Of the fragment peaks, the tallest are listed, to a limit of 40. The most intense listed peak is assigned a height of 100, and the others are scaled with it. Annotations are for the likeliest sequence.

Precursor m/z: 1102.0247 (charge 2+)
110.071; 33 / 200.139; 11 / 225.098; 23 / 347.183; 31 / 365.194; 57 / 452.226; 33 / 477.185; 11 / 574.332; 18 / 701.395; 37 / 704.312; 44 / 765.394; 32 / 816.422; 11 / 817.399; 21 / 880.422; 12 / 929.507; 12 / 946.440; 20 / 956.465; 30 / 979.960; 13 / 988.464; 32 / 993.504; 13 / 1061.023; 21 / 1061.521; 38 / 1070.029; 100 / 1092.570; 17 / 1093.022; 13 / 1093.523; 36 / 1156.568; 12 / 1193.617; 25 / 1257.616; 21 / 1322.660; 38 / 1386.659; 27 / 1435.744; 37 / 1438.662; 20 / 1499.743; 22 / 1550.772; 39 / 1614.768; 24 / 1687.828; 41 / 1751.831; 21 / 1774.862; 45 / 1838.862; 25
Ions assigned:
ion	m/z
y7	765.39
y8	880.42
y9	993.50
y10	1156.57
y11	1257.62
y12	1386.66
y13	1499.74
y14	1614.77
y15	1751.83
y16	1838.86
y17(2+)	988.46
b3	365.19
b4	452.23
b6	704.31
b7	817.40
b8	946.44
b12	1438.66
y7-64	701.40
y8-64	816.42
y9-64	929.51
y10-64	1092.57
y11-64	1193.62
y12-64	1322.66
y13-64	1435.74
y14-64	1550.77
y15-64	1687.83
y16-64	1774.86
y17-64(2+)	956.47
y17-17(2+)	979.96
b3-18	347.18
a2	200.14
prec-64(2+)	1070.03
prec-18(2+)	1093.02
prec-17(2+)	1093.52
internal HS	225.10
internal HSHD	477.19
Imm-H	110.07
Candidate peptides:
1. NIHSHDIETYLDTM[Oxidation]GIATR (prob. 0.99)
Calculated mass: 2202.0375 Da
Precursor error: -1.2 ppm
Bond coverage: 11 of 18
Measured neutral mass: 2202.035 Da

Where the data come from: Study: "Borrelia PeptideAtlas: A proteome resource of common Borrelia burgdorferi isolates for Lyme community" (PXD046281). organism=Borreliella burgdorferi. Experimental condition: run type: fraction series; strain: B31-5A4; extract: total proteome, high pH reversed-phase fractionation; fraction: fraction 5.